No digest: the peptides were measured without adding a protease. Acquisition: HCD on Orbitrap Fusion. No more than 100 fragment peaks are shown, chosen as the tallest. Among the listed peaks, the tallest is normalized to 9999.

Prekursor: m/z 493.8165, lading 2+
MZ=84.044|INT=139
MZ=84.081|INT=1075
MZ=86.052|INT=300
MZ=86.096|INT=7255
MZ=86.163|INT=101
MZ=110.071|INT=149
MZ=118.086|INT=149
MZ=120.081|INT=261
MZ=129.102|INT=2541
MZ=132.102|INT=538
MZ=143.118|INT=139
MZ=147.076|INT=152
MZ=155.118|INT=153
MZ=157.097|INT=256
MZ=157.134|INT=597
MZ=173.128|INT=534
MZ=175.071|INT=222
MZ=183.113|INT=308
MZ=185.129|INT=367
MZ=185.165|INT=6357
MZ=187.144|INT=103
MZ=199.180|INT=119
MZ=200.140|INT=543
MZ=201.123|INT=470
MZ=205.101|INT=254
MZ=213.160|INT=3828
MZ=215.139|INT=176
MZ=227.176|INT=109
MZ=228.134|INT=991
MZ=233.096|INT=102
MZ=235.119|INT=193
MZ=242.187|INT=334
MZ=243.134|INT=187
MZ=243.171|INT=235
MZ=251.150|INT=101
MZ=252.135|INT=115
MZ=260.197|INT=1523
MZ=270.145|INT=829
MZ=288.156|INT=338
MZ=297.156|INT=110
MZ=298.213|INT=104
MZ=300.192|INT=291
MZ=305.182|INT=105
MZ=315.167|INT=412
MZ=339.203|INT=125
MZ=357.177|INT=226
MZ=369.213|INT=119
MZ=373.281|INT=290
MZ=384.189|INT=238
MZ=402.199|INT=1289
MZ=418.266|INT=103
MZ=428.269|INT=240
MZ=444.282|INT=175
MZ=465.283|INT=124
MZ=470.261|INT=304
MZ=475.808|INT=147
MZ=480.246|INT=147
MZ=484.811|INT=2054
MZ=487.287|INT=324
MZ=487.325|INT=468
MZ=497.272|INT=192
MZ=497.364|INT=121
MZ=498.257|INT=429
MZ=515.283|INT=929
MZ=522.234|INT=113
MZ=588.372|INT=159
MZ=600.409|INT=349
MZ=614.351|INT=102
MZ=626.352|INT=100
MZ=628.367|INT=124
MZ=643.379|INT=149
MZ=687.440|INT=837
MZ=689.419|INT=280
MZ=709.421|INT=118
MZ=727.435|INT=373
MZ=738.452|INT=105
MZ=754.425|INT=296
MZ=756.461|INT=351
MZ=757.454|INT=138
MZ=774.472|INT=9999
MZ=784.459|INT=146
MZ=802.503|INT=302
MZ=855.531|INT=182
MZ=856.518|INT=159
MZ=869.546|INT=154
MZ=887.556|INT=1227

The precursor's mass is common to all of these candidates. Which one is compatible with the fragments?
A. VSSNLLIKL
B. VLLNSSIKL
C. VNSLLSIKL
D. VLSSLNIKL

D (VLSSLNIKL). How many b and y ions does each candidate match? 9 for A, 11 for B, 9 for C and 15 for D.

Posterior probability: 99%
Assigned peaks: 132.102 y1, 260.197 y2, 373.281 y3, 487.325 y4, 600.409 y5, 687.440 y6, 774.472 y7, 887.556 y8, 444.282 y8++, 213.160 b2, 300.192 b3, 614.351 b6, 727.435 b7, 855.531 b8, 428.269 b8++, 242.187 y2-H2O, 243.171 y2-NH3, 756.461 y7-H2O, 869.546 y8-H2O, 369.213 b4-H2O, 709.421 b7-H2O, 185.165 a2, 484.811 prec-H2O++, 147.076 int SS-CO, 173.128 int LS-CO, 175.071 int SS, 183.113 int LS-H2O, 200.140 int LN-CO, 201.123 int LS, 228.134 int LN, 270.145 int LSS-H2O, 288.156 int LSS, 297.156 int SLN-H2O, 315.167 int SLN, 402.199 int SSLN, 84.081 immonium K-NH3, 86.096 immonium L/I
Probable co-eluting peptide: ALLTGIISKA, 2+, precursor 493.82. Ions: 185.129 b2, 298.213 b3, 305.182 y3, 418.266 y4, 588.372 y6, 689.419 y7, 802.503 y8